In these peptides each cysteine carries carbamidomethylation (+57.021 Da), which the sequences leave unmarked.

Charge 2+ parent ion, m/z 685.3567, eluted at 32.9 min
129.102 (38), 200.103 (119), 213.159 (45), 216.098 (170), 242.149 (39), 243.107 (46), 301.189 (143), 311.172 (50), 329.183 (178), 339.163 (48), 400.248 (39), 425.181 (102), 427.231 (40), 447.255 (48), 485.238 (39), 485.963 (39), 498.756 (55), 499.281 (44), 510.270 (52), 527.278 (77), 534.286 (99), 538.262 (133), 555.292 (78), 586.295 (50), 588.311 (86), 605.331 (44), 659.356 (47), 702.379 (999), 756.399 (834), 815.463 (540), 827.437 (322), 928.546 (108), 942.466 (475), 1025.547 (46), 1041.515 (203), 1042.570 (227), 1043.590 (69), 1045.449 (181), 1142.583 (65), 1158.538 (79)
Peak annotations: 216.098: b3 | 242.149: int. AGL | 301.189: a4 | 311.172: b4-H2O | 329.183: b4 | 588.311: y6 | 659.356: y7 | 756.399: y8 | 827.437: y9 | 942.466: y10
Interpretation: SAGLVDAPAPSAASR
Estimated confidence: secure, 99%
Precursor mass error: -0.7 ppm | From protein: Synapsin-2 (Syn2, Q63537) | Residues: 98-112 | Taxon: Rattus norvegicus | Neutral mass: 1368.699 Da

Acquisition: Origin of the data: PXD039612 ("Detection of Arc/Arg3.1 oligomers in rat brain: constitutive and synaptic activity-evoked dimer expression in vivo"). The biological source of the sample is Rattus norvegicus. The protease used was trypsin. Data were collected with HCD fragmentation on Orbitrap Exploris 480.